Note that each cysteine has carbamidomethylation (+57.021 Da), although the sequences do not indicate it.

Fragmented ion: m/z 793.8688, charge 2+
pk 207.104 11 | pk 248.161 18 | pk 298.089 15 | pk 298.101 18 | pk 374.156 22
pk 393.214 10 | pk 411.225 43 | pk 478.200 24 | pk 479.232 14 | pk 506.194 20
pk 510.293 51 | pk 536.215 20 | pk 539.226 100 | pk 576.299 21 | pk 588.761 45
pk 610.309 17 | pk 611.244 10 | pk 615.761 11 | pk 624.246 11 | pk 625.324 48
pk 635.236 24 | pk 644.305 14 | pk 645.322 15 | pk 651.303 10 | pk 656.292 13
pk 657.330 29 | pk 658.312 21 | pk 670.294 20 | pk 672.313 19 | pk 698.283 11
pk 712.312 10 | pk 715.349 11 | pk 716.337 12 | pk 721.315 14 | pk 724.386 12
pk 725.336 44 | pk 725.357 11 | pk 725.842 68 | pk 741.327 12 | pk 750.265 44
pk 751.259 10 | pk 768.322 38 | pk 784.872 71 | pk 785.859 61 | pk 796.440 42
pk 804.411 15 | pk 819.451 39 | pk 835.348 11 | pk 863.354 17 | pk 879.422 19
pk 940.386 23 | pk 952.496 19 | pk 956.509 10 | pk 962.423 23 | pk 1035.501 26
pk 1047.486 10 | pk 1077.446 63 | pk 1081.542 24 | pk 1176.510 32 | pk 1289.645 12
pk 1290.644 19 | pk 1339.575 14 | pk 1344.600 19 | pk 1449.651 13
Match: HCAHEDIVDVYTK
Estimated probability: 0.99
Other contenders: none close
Molecular formula: C68H103N19O23S
Monoisotopic mass: 1585.7195 Da
Precursor error: +2.2 ppm
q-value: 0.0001
Measured neutral mass: 1585.723 Da
Residues the ladder does not order: A3-H4, T12-K13
Fragment assignments:
  248.161 y2
  298.101 b2
  393.214 y3-H2O
  411.225 y3
  478.200 a4
  506.194 b4
  510.293 y4
  539.226 b9^2
  588.761 b10^2
  625.324 y5
  635.236 b5
  645.322 y11^2
  670.294 b11^2
  716.337 y12-H2O^2
  724.386 y6
  725.336 y12^2
  725.842 y12^2+i
  750.265 b6
  784.872 prec-H2O^2
  835.348 a7
  863.354 b7
  952.496 y8
  962.423 b8
  1077.446 b9
  1081.542 y9
  1176.510 b10
  1289.645 y11
  1290.644 y11+i
  1339.575 b11

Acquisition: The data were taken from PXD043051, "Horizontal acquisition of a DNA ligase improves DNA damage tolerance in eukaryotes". Sample from Adineta vaga. Conditions of this sample: material: whole animal soluble protein extract. Enzyme used for proteolysis: trypsin. Analysis was carried out on timsTOF Pro.